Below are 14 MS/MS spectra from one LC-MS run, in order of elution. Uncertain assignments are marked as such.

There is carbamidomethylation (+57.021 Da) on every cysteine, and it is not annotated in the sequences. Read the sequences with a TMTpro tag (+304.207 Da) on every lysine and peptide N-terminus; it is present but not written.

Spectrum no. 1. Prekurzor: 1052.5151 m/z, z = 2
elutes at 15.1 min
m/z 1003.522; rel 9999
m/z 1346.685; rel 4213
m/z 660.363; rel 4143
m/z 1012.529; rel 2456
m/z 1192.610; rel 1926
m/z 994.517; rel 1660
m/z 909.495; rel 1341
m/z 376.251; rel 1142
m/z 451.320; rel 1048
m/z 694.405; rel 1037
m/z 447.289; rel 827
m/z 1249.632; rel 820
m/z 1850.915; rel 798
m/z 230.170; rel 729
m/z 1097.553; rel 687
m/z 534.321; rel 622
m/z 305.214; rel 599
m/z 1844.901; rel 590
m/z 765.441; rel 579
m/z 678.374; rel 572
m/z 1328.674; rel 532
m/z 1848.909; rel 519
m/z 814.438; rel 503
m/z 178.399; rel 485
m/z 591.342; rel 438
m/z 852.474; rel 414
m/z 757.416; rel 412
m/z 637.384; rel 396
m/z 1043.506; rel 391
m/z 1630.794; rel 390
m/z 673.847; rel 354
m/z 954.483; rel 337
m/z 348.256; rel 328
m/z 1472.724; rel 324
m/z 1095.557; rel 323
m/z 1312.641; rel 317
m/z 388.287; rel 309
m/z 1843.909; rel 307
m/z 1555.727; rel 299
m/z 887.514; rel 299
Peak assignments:
1003.522	prec-H3PO4^2
1346.685	y12
660.363	b5-H3PO4
1192.610	y10
909.495	y7
376.251	b1
451.320	y1
694.405	y4
447.289	b2
1249.632	y11
1097.553	b10-H3PO4
534.321	b3
305.214	intact tag
765.441	y5
1328.674	y12-H2O
814.438	b7-H3PO4
591.342	b4
852.474	y6
757.416	b6-H3PO4
637.384	y3
1043.506	prec-H2O^2
1630.794	y16-H3PO4
673.847	y12^2
348.256	a1
1472.724	y14-H3PO4
1095.557	y9
1312.641	b13-H3PO4
1555.727	b16-H3PO4
Leading candidate: AASGS[+79.9663]PGPGEGSAGGEK - confident
PTMs: phosphorylation on S5
Molecular formula: C72[13C]14H141N20[15N]4O34P
Share of listed intensity explained: 79%
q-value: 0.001
Species: Homo sapiens
Observed mass: 2103.016 Da

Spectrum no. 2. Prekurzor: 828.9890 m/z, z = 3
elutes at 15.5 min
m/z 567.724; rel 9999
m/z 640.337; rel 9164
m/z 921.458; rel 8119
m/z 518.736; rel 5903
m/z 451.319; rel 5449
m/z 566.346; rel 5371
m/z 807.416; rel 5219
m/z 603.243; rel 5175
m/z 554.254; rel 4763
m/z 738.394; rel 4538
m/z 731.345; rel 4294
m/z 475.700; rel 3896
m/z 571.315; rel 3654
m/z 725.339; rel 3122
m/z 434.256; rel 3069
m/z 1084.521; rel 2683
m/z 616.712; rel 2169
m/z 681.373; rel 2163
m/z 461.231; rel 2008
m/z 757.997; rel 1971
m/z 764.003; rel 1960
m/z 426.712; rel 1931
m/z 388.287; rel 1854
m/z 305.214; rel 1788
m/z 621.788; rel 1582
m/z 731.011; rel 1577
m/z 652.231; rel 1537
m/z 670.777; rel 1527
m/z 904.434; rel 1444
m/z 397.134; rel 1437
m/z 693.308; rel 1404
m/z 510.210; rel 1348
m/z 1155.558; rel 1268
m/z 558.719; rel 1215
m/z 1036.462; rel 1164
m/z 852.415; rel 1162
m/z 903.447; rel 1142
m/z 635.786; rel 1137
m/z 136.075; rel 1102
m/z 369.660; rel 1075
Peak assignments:
567.724	b7-H3PO4^2
640.337	b3-H3PO4
921.458	y6-H3PO4
451.319	y1
566.346	y2
807.416	y5-H3PO4
603.243	b8-H3PO4^2
738.394	y4
475.700	b5^2
571.315	b2
434.256	b1
1084.521	y7-H3PO4
616.712	b7^2
681.373	y3
461.231	y6-H3PO4^2
426.712	b5-H3PO4^2
305.214	intact tag
652.231	b8^2
510.210	b6-H3PO4^2
1155.558	y8-H3PO4
852.415	b5-H3PO4
136.075	imm Y
369.660	b3^2
Leading candidate: EHS[+79.9663]PDS[+79.9663]DAYNS[+79.9663]GDDK - confident
PTMs: phosphorylation on S3, phosphorylation on S6 and phosphorylation on S11
Molecular formula: C81[13C]14H146N21[15N]4O46P3
Share of listed intensity explained: 69%
Species: Homo sapiens
Observed mass: 2483.945 Da

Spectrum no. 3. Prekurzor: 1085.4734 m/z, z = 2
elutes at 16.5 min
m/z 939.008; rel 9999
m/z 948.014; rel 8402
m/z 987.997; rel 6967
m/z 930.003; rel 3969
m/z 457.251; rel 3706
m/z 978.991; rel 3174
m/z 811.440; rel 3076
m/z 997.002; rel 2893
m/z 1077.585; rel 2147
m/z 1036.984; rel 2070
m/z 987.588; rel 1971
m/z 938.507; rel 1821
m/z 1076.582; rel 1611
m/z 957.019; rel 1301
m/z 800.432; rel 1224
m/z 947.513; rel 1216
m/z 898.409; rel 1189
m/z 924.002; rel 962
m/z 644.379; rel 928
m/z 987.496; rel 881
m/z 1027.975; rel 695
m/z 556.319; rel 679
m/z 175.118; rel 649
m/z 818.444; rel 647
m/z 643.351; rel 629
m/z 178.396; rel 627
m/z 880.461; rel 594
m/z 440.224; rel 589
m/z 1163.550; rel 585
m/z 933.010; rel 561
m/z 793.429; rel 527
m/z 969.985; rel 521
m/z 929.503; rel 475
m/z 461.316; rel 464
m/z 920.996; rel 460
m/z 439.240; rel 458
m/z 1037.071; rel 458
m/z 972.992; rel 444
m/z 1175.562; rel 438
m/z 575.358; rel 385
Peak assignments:
457.251	y4
811.440	y8
1077.585	y11-H3PO4 M+1
1076.582	y11-H3PO4
898.409	b5-H3PO4
644.379	b3-H3PO4
556.319	y5
175.118	y1
643.351	y6
880.461	y9-H3PO4
440.224	y4-NH3
793.429	y8-H2O
461.316	b1
439.240	y4-H2O
575.358	b2
Leading candidate: RNS[+79.9663]SS[+79.9663]PVS[+79.9663]PASVPGQR - likely; RNSS[+79.9663]S[+79.9663]PVS[+79.9663]PASVPGQR - unlikely; RNS[+79.9663]S[+79.9663]SPVS[+79.9663]PASVPGQR - unlikely
Species: Homo sapiens
Observed mass: 2168.932 Da

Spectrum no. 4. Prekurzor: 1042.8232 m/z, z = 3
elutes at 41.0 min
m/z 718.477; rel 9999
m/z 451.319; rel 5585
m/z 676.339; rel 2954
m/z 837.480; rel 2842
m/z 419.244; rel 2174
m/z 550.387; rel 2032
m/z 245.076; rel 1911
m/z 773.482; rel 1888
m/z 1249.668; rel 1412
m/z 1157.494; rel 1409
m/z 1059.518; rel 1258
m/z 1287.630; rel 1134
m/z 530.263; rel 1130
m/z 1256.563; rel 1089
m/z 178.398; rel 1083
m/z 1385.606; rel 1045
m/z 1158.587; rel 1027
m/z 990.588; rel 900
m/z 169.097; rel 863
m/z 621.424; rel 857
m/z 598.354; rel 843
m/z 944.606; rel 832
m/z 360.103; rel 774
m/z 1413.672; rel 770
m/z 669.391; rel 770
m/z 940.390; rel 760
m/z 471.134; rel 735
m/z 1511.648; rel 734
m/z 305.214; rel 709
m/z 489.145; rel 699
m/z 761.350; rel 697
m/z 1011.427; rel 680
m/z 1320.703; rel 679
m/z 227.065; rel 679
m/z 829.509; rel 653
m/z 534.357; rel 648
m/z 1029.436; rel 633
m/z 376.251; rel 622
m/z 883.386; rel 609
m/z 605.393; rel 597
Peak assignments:
718.477	y4
451.319	y1
676.339	b4-H3PO4
550.387	y2
1249.668	y10
1157.494	b8
1059.518	b8-H3PO4
1287.630	b10-H3PO4
1256.563	b9
1385.606	b10
1158.587	b9-H3PO4
990.588	y7
169.097	int(PA)
621.424	y3
940.390	b6-H2O
1511.648	b12-H3PO4
305.214	intact tag
1011.427	b7-H2O
1320.703	y11
829.509	y5-NH3
1029.436	b7
376.251	b1
Leading candidate: ACAS[+79.9663]PSAQVEGS[+79.9663]PVAGSDGSQPAVK via the M+1 peak - confident
PTMs: phosphorylation on S4 and phosphorylation on S12
Molecular formula: C112[13C]14H209N31[15N]4O50P2S
Share of listed intensity explained: 65%
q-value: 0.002
Species: Homo sapiens
Observed mass: 3125.448 Da (M+1 peak)

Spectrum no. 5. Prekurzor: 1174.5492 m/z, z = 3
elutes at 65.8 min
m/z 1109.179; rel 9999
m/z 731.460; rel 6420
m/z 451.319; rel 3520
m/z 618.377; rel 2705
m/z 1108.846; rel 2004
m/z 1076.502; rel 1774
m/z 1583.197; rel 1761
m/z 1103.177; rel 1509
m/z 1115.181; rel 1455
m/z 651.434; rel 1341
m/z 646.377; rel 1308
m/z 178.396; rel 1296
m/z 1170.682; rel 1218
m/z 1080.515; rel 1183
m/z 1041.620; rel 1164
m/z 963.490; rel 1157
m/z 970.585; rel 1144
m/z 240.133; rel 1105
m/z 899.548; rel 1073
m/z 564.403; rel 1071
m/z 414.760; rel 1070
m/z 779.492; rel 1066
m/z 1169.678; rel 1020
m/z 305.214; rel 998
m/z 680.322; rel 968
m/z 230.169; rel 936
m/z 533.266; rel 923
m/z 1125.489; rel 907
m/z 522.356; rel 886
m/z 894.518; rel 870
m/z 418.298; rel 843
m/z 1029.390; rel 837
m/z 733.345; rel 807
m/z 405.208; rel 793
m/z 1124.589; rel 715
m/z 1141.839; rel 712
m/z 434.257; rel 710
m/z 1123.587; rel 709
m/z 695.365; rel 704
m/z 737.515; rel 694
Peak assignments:
451.319	y1
1076.502	b13-H3PO4^2
651.434	y3
564.403	y2
779.492	y4
305.214	intact tag
1125.489	b13^2
894.518	y5
1124.589	y7 M+1
1123.587	y7
695.365	b7-H3PO4^2
737.515	b1
Leading candidate: KLS[+79.9663]SSS[+79.9663]EPYEEDEFNDDQSIK via the M+2 peak - unlikely; KLSS[+79.9663]SS[+79.9663]EPYEEDEFNDDQSIK via the M+2 peak - unlikely; KLSSS[+79.9663]S[+79.9663]EPYEEDEFNDDQSIK via the M+2 peak - unlikely; KLS[+79.9663]SS[+79.9663]SEPYEEDEFNDDQSIK via the M+2 peak - unlikely
Observed mass: 3520.626 Da (M+2 peak)

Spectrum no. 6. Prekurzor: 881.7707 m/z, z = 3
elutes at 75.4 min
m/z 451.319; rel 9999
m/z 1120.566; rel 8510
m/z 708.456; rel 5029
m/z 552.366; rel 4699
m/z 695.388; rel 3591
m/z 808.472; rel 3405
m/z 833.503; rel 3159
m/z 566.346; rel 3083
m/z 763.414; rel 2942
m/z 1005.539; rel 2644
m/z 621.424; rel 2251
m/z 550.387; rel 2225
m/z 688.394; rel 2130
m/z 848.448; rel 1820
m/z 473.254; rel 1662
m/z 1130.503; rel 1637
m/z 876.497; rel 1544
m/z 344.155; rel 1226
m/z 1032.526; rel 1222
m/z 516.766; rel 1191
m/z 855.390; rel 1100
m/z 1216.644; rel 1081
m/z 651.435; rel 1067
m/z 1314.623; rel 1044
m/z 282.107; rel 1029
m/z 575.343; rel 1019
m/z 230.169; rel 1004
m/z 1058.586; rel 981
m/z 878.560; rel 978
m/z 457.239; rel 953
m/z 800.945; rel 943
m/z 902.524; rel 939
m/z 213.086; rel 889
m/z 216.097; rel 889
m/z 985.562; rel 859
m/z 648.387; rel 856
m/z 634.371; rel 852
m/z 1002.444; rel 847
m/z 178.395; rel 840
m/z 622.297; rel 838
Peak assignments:
451.319	y1
833.503	y5
621.424	y3
550.387	y2
688.394	b4-H3PO4
1130.503	b7
1032.526	b7-H3PO4
855.390	b5-H2O
1216.644	b9-H3PO4
1314.623	b9
902.524	y6-H3PO4
1002.444	b6
Leading candidate: SNS[+79.9663]LSEQLAINTS[+79.9663]PDAVK via the M+1 peak - likely; S[+79.9663]NSLSEQLAINTS[+79.9663]PDAVK via the M+1 peak - unlikely; SNSLS[+79.9663]EQLAINTS[+79.9663]PDAVK via the M+1 peak - unlikely
Species: Homo sapiens
Observed mass: 2642.290 Da (M+1 peak)

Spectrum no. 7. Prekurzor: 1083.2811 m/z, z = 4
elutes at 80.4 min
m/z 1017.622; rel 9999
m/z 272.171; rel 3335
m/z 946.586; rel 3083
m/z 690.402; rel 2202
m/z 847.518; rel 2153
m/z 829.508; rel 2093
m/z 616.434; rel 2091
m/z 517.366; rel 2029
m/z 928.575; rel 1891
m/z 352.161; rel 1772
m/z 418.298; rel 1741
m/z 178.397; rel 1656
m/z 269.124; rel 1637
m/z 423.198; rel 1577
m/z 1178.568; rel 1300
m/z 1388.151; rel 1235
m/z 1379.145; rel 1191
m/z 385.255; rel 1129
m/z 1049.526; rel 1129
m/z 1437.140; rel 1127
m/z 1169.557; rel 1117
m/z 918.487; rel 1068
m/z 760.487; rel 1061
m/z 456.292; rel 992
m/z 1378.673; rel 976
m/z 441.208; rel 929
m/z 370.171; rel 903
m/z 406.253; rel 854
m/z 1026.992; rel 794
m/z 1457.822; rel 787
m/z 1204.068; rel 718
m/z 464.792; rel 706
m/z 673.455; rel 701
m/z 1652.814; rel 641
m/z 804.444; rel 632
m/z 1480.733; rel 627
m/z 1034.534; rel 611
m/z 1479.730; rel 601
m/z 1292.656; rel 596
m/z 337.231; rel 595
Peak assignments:
1017.622	b8
272.171	y2
946.586	b7
690.402	y6
847.518	b6
829.508	b6-H2O
616.434	b3
517.366	b2
928.575	b7-H2O
418.298	b1
269.124	int(PGN)
1178.568	y10
385.255	y3
1049.526	y9
918.487	y8
760.487	b5
456.292	y4
1378.673	y12
441.208	int(PGNTA)
370.171	int(PGNT)
1457.822	b13
1204.068	y23-NH3^2
673.455	b4
804.444	y7
1480.733	y13 M+1
1479.730	y13
Leading candidate: IVVGSSVAPGNTAPS[+79.9663]PSSPTSPTSDATTSLEMNNPHAIPR via the M+1 peak - unlikely; IVVGSSVAPGNTAPSPSS[+79.9663]PTSPTSDATTSLEMNNPHAIPR via the M+1 peak - unlikely; IVVGSSVAPGNTAPSPSSPTS[+79.9663]PTSDATTSLEMNNPHAIPR via the M+1 peak - unlikely; IVVGSSVAPGNTAPSPSSPTSPTS[+79.9663]DATTSLEMNNPHAIPR via the M+1 peak - unlikely
Observed mass: 4329.095 Da (M+1 peak)

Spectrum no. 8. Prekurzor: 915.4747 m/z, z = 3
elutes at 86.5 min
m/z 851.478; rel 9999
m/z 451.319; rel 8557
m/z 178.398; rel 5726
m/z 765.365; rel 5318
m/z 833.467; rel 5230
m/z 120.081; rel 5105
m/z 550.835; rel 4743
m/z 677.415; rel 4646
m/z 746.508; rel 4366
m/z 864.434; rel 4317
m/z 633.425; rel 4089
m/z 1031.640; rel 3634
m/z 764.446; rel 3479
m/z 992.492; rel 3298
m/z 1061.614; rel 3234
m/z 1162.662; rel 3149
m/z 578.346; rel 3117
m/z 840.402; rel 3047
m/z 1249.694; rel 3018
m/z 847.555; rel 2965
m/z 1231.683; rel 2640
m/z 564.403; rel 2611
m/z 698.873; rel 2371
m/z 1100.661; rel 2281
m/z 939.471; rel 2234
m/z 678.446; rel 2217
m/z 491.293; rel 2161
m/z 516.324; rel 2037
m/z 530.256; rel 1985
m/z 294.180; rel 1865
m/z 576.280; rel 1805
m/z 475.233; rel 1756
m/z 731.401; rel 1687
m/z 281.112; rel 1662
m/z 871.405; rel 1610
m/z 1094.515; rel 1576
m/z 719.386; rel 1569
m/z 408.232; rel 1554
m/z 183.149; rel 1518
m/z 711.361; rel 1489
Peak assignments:
851.478	b6
451.319	y1
833.467	b6-H2O
677.415	b4
746.508	y4-H3PO4
633.425	y3-H3PO4
1031.640	y7-H3PO4
764.446	b5
1061.614	b8
1162.662	b9
578.346	b3
1249.694	b10
847.555	y5-H3PO4
1231.683	b10-H2O
564.403	y2
698.873	y10-H3PO4^2
516.324	y7-H3PO4^2
731.401	y3
Leading candidate: TATVSSPLTSPTS[+79.9663]PSTLS[+79.9663]LK via the M+1 peak - probable; TATVSSPLTSPT[+79.9663]SPSTLS[+79.9663]LK via the M+1 peak - unlikely
PTMs: phosphorylation on S13 and phosphorylation on S18
Molecular formula: C101[13C]14H199N23[15N]4O44P2
Share of listed intensity explained: 55%
Species: Homo sapiens
Observed mass: 2743.402 Da (M+1 peak)

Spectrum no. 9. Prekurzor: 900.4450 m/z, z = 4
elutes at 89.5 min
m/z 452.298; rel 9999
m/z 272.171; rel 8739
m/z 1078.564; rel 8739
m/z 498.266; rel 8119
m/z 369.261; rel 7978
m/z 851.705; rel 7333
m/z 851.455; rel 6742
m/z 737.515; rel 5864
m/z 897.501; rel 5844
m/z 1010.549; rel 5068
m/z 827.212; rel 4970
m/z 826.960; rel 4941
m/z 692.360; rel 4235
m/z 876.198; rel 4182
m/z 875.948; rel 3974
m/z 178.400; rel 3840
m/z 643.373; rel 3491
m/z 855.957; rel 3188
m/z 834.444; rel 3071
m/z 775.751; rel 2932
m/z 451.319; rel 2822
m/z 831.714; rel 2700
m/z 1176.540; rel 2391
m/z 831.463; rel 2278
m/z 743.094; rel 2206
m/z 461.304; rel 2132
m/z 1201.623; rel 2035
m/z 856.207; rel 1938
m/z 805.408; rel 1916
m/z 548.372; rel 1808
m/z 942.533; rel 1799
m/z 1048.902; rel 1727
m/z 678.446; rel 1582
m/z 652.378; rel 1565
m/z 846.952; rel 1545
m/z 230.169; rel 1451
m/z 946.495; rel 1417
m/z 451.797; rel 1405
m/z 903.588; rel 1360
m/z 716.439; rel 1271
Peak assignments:
452.298	b3-H3PO4^2
272.171	y2
1078.564	y10-H3PO4
498.266	y4
369.261	b1^2
737.515	b1
897.501	y13-H3PO4^2
1010.549	y15-H3PO4^2
692.360	b7-H3PO4^2
876.198	prec-H3PO4^4 M+1
875.948	prec-H3PO4^4
834.444	y8-H3PO4
1176.540	y10
805.408	b9-H3PO4^2
942.533	int(PEPWK)
946.495	y13^2
903.588	b3-H3PO4
716.439	int(PWK)
Leading candidate: KPS[+79.9663]PSES[+79.9663]PEPWKPFPAVS[+79.9663]PEPR - likely; KPS[+79.9663]PS[+79.9663]ESPEPWKPFPAVS[+79.9663]PEPR - unlikely
Species: Homo sapiens
Observed mass: 3597.751 Da

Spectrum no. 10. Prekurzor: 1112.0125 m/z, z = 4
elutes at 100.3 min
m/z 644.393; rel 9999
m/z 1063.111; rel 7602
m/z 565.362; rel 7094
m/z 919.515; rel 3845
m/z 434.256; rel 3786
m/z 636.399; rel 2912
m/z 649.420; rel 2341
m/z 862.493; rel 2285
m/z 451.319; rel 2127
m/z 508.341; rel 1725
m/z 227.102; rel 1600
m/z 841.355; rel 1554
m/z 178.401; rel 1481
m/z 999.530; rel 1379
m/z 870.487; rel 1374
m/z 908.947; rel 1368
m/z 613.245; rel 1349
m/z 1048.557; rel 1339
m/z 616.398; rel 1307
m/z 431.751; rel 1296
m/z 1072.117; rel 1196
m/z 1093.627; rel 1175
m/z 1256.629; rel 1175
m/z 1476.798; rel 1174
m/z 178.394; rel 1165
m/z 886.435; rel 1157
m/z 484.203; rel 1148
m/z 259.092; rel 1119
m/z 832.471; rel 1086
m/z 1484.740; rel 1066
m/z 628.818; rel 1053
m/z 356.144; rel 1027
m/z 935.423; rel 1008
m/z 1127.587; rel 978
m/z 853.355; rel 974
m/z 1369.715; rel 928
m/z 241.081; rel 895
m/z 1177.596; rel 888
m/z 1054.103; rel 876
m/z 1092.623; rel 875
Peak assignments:
644.393	b3
565.362	y3
919.515	y7
434.256	b1
636.399	y4
862.493	y6
451.319	y1
508.341	y2
227.102	int(PE)
999.530	b6
870.487	b5
613.245	int(PEEQE)
1048.557	y8
616.398	a3
431.751	y6^2
1256.629	b8
886.435	y15-H3PO4^2
484.203	int(PEEQ)
259.092	int(EE)
1484.740	b10
356.144	int(PEE)
935.423	y15^2
1127.587	b7
1369.715	b9
241.081	int(EE-H2O)
1177.596	y9
Leading candidate: EPIPEEQELDFQGLEEEEEPS[+79.9663]EGLEEEGPEAGGK via the M+1 peak - confident
PTMs: phosphorylation on S21
Molecular formula: C175[13C]14H290N39[15N]4O77P
Share of listed intensity explained: 70%
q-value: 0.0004
Species: Homo sapiens
Observed mass: 4444.021 Da (M+1 peak)

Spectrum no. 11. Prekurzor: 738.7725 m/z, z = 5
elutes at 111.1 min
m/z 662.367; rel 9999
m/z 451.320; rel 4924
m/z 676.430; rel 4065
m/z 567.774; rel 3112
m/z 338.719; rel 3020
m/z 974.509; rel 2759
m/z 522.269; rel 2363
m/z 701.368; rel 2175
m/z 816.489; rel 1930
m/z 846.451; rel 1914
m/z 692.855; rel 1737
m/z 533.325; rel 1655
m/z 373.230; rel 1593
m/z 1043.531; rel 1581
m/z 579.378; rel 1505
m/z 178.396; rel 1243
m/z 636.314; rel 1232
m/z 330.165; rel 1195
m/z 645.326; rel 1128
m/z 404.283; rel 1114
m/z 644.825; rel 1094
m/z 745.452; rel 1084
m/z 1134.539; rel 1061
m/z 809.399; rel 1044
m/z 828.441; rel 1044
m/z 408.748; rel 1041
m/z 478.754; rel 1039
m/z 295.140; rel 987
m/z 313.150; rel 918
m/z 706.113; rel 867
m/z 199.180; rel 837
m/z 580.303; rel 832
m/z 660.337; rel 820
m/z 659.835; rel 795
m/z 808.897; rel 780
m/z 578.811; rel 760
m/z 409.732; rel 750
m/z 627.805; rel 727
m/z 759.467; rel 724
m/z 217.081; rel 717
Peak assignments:
662.367	b3
451.320	y1
676.430	y3
338.719	y3^2
974.509	b6
701.368	y10-H3PO4^2
816.489	y5-H3PO4
846.451	b5
533.325	b2
373.230	y4-H3PO4^2
579.378	y2
330.165	int(ISE)
645.326	y9-H3PO4^2 M+1
404.283	b1
644.825	y9-H3PO4^2
745.452	y4-H3PO4
1134.539	b7
828.441	b5-H2O
408.748	y5-H3PO4^2
295.140	int(PSQ-H2O)
313.150	int(PSQ)
580.303	y8-H3PO4^2
217.081	int(SE)
Leading candidate: VEEPSQCLASGTAISELIIEDNNAS[+79.9663]PQK via the M+1 peak - confident
PTMs: phosphorylation on S25
Molecular formula: C141[13C]14H257N36[15N]4O58PS
Share of listed intensity explained: 70%
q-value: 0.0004
Species: Homo sapiens
Observed mass: 3688.826 Da (M+1 peak)

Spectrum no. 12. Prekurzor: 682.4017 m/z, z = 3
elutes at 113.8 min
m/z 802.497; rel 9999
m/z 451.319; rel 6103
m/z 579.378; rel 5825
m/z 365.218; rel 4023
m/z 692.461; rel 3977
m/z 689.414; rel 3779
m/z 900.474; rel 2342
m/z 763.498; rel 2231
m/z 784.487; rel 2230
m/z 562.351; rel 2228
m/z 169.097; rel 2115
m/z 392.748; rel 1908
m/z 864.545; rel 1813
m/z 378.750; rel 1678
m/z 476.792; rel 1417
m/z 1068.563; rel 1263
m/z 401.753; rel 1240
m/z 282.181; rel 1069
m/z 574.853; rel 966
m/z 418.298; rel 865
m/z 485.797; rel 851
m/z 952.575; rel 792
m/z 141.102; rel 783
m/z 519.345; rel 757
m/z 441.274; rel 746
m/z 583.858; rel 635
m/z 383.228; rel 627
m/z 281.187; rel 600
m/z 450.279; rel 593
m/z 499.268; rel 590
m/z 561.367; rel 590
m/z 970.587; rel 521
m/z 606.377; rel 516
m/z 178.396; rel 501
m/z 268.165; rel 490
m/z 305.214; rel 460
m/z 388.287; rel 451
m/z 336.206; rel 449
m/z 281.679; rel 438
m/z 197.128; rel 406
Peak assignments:
802.497	b5-H3PO4
451.319	y1
579.378	y2
692.461	y3
689.414	b4-H3PO4
900.474	b5
763.498	y4
562.351	y2-NH3
169.097	int(PA)
864.545	y5
1068.563	b7
282.181	int(LPA)
418.298	b1
141.102	int(PA-CO)
519.345	b2
383.228	int(PALT)
561.367	y2-H2O
970.587	b7-H3PO4
606.377	b3
305.214	intact tag
281.679	y2-NH3^2
Leading candidate: LTST[+79.9663]LPALTALQK - probable; LTS[+79.9663]TLPALTALQK - unlikely
PTMs: phosphorylation on T4
Molecular formula: C77[13C]14H160N17[15N]4O28P
Share of listed intensity explained: 70%
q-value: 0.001
Species: Homo sapiens
Observed mass: 2044.183 Da

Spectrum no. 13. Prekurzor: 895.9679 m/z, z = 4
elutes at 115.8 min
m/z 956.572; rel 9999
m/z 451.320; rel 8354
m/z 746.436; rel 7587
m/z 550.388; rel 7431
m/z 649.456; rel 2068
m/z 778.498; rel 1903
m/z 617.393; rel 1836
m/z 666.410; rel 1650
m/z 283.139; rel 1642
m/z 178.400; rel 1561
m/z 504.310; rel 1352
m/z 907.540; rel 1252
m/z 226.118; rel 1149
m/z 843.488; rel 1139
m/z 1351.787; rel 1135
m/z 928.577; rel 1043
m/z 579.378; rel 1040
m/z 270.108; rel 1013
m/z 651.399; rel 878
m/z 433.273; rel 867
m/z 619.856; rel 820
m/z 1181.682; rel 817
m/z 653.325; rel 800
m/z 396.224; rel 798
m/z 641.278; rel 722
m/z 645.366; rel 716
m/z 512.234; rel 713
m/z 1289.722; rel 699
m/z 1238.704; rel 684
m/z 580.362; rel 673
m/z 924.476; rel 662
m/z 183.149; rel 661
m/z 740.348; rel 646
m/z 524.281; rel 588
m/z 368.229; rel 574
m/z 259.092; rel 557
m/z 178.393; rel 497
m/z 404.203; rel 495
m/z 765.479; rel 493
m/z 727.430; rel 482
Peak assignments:
956.572	b6
451.320	y1
746.436	b4
550.388	y2
649.456	y3
778.498	y4
617.393	b3
283.139	int(PQG)
504.310	b2
907.540	y5
226.118	int(PQ)
843.488	b5
1351.787	b10
928.577	a6
270.108	int(PGD)
433.273	b1
1181.682	b8
653.325	int(PQGIQE)
396.224	int(LPQG)
641.278	int(PGDLEE)
645.366	y9^2
512.234	int(PGDLE)
1289.722	y9
1238.704	b9
524.281	int(PQGIQ)
259.092	int(EE)
Leading candidate: QALEPLPQGIQESLNNSS[+79.9663]PGDLEEVVK via the M+1 peak - likely; QALEPLPQGIQES[+79.9663]LNNSSPGDLEEVVK via the M+1 peak - unlikely; QALEPLPQGIQESLNNS[+79.9663]SPGDLEEVVK via the M+1 peak - unlikely
Species: Homo sapiens
Observed mass: 3579.842 Da (M+1 peak)

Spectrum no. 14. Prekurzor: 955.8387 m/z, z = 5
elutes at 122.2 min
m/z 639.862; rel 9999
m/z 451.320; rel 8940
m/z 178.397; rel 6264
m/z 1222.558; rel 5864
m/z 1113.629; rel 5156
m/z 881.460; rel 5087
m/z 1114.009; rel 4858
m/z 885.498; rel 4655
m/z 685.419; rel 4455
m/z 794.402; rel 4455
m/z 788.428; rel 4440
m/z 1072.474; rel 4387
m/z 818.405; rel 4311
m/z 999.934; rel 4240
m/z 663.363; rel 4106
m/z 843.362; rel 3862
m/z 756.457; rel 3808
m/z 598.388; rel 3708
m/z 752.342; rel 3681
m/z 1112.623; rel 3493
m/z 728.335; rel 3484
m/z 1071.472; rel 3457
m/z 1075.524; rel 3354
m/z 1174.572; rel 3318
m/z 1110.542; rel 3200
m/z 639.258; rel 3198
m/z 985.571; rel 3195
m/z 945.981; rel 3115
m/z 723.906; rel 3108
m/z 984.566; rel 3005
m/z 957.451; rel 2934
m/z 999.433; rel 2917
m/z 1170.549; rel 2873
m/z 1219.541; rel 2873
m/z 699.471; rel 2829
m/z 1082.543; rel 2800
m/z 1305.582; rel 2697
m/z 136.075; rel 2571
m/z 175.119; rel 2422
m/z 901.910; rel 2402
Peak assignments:
639.862	b6^2
1222.558	y10
881.460	b11^2
788.428	b9^2
752.342	y6
1174.572	b16^2
1110.542	b15^2
639.258	y5
945.981	b12^2
723.906	b8^2
175.119	y1
Leading candidate: KEPDAEPAEGEEEEAQPAATDAPNGDLT[+79.9663]PEMILSMMDR via the M+2 peak - possible; KEPDAEPAEGEEEEAQPAAT[+79.9663]DAPN[+0.9840]GDLTPEMILSMMDR via the M+1 peak - unlikely
Species: Homo sapiens
Observed mass: 4774.157 Da (M+2 peak)

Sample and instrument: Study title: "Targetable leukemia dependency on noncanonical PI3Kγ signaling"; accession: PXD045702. The specimen is from Homo sapiens. The study examines the dependency of acute leukemia cells on noncanonical PI3Kγ signaling, including PAK1 as a substrate, and the effects of the PI3Kγ inhibitor eganelisib. These runs are two injections of one TMTpro-18plex multiplexed phosphopeptide-enriched sample, so the conditions are mixed within each run. Urea lysis, reduction/alkylation, LysC/trypsin digestion, TMTpro-18plex labelling, Fe-NTA phosphopeptide enrichment (mini-phos), StageTip desalting; nanoLC on Accucore C18 column, Orbitrap Fusion Lumos with FAIMSpro, high-resolution MS2. Sample conditions: extract: phosphopeptide enrichment (Fe-NTA). The peptides result from digestion with trypsin. The instrument was Orbitrap Fusion Lumos, and the fragmentation method was HCD.